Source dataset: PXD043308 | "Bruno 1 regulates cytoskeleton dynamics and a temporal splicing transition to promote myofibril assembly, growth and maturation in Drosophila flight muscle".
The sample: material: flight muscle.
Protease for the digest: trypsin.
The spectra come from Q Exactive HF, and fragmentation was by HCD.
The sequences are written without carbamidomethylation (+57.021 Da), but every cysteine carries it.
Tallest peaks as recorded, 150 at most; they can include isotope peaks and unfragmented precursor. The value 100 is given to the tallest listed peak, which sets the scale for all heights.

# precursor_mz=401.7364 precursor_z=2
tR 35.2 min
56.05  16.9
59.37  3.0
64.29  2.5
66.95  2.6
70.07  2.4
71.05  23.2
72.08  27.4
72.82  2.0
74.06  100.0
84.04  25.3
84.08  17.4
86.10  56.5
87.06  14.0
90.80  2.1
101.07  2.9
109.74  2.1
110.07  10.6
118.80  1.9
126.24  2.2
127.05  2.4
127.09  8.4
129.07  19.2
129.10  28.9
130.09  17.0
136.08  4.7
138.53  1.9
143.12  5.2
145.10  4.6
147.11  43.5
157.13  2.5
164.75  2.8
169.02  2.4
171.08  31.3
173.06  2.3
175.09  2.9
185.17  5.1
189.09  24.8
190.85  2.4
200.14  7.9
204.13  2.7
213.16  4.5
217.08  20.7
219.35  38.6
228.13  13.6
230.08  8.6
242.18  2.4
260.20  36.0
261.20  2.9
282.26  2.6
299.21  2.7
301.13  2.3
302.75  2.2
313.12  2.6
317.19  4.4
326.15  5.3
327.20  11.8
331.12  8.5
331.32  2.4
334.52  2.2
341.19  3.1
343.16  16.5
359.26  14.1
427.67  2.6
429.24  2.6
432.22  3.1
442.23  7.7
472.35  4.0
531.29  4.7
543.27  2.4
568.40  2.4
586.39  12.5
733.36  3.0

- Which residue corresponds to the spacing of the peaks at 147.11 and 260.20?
  A gap of 113.09 fits leucine or isoleucine (L/I), residue mass 113.08.

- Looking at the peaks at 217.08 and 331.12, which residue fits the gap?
  The two peaks differ by 114.04; this matches asparagine (N), residue mass 114.04.

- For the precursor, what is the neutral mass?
  801.458 Da; that is (m/z − 1.00728) times 2.

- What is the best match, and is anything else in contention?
  TDNLVLK (99%)

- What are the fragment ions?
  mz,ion
74.06,a1
86.10,imm(L/I)
147.11,y1
260.20,y2
129.10,y1-18
72.08,imm(V)
189.09,a2
217.08,b2
84.08,imm(K-17)
130.09,y1-17
343.16,internal DNL
359.26,y3
87.06,imm(N)
228.13,internal NL
586.39,y5
327.20,internal NLV
230.08,internal DN
331.12,b3
200.14,internal NL-28
442.23,internal DNLV
185.17,internal LV-28
213.16,internal LV
472.35,y4
261.20,y2 13C
313.12,b3-18
543.27,b5
242.18,y2-18

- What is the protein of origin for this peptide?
  Succinate--CoA ligase [ADP-forming] subunit beta, mitochondrial (ScsbetaA, Q95U38), residues 77 to 83 (other genes whose proteins hold it: 1).

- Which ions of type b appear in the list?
  b2, b3 and b5.